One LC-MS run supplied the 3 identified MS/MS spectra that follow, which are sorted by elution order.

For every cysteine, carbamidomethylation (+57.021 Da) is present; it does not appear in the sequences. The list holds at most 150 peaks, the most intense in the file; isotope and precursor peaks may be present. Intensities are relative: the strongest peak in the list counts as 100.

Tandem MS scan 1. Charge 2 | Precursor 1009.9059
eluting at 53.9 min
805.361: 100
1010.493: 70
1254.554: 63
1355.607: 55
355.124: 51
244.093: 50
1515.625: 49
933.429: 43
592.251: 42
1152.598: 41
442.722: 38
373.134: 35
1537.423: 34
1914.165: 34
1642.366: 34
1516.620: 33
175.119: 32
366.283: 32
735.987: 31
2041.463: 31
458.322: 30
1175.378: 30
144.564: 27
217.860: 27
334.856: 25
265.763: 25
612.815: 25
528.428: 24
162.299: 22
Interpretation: ENEMCTSSFQGGVGACER (99%)
Modified residues: only the fixed ones; Explained intensity: 49%; Protein: Macrophage stimulating 1 (mst1, A0A8P4K5J9)
Peak labels: 175.119 y1, 592.251 y5, 805.361 y8, 933.429 y9, 1254.554 y12, 1355.607 y13, 1515.625 y14, 244.093 b2, 373.134 b3, 355.124 b3-H2O, 1516.620 y14+i

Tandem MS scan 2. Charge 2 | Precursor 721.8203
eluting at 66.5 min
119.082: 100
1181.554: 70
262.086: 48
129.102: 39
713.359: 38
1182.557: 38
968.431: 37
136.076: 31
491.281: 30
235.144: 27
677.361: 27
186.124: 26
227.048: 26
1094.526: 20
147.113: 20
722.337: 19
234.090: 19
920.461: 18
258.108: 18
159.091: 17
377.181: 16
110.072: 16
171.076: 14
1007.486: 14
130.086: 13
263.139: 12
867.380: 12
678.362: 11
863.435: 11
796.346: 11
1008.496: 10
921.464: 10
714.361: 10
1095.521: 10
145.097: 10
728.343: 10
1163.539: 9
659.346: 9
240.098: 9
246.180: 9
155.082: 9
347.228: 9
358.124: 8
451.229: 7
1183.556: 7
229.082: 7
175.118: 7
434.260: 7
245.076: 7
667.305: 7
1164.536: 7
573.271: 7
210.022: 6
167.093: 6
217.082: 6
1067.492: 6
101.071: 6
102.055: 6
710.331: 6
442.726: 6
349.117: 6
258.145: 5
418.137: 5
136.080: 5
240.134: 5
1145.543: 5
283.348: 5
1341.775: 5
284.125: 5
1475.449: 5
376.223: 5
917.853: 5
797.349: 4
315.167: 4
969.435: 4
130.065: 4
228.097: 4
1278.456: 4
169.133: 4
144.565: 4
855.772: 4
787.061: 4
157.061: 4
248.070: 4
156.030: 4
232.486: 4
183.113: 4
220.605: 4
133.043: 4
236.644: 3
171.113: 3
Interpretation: TCSSSGWWGSTVK (99%)
Modified residues: only the fixed ones; Explained intensity: 43%
Peak labels: 147.113 y1, 246.180 y2, 347.228 y3, 434.260 y4, 491.281 y5, 677.361 y6, 863.435 y7, 920.461 y8, 1007.486 y9, 1094.526 y10, 1181.554 y11, 262.086 b2, 349.117 b3, 129.102 y1-H2O, 130.086 y1-NH3, 659.346 y6-H2O, 1163.539 y11-H2O, 418.137 b4-H2O, 234.090 a2, 133.043 immonium C(cam), 159.091 immonium W, 678.362 y6+i, 921.464 y8+i, 1008.496 y9+i, 1095.521 y10+i, 1164.536 y11-H2O+i, 1182.557 y11+i, 1183.556 y11+2i

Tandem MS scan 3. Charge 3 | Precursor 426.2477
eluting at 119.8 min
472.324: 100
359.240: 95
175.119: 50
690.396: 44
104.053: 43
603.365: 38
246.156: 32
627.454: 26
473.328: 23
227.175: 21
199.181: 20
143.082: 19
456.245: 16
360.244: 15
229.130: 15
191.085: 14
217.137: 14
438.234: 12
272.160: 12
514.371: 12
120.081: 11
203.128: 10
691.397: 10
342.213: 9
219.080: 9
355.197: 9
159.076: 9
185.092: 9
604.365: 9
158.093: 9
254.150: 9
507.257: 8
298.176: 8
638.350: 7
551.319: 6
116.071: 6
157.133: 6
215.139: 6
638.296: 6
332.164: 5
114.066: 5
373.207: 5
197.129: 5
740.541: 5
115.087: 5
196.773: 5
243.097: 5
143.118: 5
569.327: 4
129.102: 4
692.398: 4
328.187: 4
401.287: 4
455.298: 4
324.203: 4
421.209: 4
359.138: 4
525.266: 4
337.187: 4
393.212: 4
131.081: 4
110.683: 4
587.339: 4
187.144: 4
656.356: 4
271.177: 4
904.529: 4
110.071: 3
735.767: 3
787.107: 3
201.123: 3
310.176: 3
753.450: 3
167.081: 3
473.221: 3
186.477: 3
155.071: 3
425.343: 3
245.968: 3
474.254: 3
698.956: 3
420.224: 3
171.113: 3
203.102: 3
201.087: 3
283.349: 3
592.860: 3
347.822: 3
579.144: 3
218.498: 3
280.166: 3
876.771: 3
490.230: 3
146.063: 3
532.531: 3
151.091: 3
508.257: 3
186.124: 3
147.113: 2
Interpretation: TGLTTLSMILAR (99%)
Modified residues: none; Explained intensity: 71%; Protein: carbonyl reductase (NADPH) (cbr1, A0A1L2DSA5)
Peak labels: 175.119 y1, 246.156 y2, 359.240 y3, 472.324 y4, 603.365 y5, 690.396 y6, 904.529 y8, 159.076 b2, 272.160 b3, 373.207 b4, 474.254 b5, 587.339 b6, 158.093 y1-NH3, 229.130 y2-NH3, 342.213 y3-NH3, 455.298 y4-NH3, 337.187 y6-NH3(2+), 551.319 y10-NH3(2+), 254.150 b3-H2O, 355.197 b4-H2O, 456.245 b5-H2O, 569.327 b6-H2O, 656.356 b7-H2O, 131.081 a2, 143.118 int. GL-CO, 171.113 int. GL, 185.092 int. TT-H2O, 187.144 int. LT-CO, 191.085 int. SM-CO, 197.129 int. LT-H2O, 199.181 int. IL-CO, 201.123 int. LS, 203.102 int. TT, 215.139 int. LT, 219.080 int. SM, 227.175 int. IL, 332.164 int. LSM, 104.053 immonium M, 360.244 y3+i, 473.328 y4+i, 604.365 y5+i, 691.397 y6+i, 692.398 y6+2i

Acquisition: The sample was prepared from Dicentrarchus labrax. Cleavage enzyme: trypsin. Acquisition instrument: Q Exactive.